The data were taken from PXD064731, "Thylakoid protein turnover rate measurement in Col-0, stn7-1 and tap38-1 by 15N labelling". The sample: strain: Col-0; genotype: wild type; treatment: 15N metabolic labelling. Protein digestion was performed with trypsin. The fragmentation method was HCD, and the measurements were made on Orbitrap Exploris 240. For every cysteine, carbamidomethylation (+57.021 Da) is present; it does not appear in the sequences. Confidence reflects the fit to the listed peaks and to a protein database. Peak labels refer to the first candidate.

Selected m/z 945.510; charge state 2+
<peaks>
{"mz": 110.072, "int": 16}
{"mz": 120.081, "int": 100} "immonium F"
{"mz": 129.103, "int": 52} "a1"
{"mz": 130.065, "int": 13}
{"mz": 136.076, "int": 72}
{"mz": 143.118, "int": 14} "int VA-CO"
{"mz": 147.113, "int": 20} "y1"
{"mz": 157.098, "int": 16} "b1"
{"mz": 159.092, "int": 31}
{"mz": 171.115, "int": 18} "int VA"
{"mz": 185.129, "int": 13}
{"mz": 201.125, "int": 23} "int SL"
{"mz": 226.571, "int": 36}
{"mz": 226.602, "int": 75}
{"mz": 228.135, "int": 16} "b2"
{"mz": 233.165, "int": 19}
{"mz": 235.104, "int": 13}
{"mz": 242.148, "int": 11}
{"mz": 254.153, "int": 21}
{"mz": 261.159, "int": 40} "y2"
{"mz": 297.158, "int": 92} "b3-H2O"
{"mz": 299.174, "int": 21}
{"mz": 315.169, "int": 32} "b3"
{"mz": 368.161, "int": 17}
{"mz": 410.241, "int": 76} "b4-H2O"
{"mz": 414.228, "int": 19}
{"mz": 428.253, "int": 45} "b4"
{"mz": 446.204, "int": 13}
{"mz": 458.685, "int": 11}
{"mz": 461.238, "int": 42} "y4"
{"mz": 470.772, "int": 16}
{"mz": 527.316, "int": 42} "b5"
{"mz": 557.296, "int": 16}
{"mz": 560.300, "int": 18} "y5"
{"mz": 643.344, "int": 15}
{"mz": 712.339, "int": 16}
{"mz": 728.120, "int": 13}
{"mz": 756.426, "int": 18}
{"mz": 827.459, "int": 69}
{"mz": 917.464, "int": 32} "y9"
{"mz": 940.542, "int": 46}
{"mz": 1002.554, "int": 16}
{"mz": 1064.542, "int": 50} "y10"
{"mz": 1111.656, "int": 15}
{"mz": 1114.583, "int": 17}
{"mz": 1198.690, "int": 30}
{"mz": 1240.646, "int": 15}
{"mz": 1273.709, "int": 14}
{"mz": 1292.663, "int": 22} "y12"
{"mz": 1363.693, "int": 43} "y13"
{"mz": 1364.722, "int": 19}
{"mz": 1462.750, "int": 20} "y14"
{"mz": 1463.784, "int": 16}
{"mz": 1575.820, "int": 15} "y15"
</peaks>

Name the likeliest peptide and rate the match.
[Carbamyl]-IASLVADIFANTAVAENK
Certainty: 90%

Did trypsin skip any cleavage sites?
None present.

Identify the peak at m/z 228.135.
m/z 228.135 corresponds to b2, i.e. the first 2 residues (IA), charge 1+.

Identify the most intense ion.
The peak at m/z 120.081 is the ion immonium F, which here means the immonium ion of phenylalanine.